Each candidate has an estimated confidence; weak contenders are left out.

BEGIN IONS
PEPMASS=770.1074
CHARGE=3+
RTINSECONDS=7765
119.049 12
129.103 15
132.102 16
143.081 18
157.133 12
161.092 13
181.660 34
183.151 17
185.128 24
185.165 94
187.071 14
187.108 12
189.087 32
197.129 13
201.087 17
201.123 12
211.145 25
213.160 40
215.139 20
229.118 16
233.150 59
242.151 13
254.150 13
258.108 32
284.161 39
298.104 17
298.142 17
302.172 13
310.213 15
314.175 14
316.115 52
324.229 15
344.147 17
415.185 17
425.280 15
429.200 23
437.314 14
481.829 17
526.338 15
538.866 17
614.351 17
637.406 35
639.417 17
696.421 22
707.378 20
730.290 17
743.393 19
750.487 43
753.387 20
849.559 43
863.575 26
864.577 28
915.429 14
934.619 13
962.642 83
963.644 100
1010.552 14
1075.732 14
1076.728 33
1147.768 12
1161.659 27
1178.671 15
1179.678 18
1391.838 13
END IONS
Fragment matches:
y1: 132.102
a2: 185.165
b2: 213.160
y2-18: 215.139
y2: 233.150
IGA internal: 242.151
GEA internal: 258.108
AED-18 internal: 298.104
y3-18: 302.172
AED internal: 316.115
PLL internal: 324.229
EDV internal: 344.147
AEDV internal: 415.185
b9^2: 425.280
IAED internal: 429.200
PLLI internal: 437.314
b10^2: 481.829
b6: 526.338
b9: 849.559
b10: 962.642
b10+i: 963.644
b11: 1075.732
Sequences that fit: {"VIGAGKPLLIIAEDVEGEALSTL": "90%"}
Chemical formula: C104H178N24O34
Theoretical neutral mass: 2307.2937 Da
Matched intensity: 47%
Protein: Chaperonin GroEL 2 (groEL2, P9WPE7)
Organism: Mycobacterium tuberculosis
Peptide ends: one end was not made by the enzyme
Residues the ladder does not order: V1-I2, G3-K6, P7-L9, A12-S21

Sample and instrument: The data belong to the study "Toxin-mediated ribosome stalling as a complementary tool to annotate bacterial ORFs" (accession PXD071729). The sample analysed here came from Mycobacterium tuberculosis H37Rv. Proteins were cut into peptides with trypsin. MS instrument: Orbitrap Eclipse.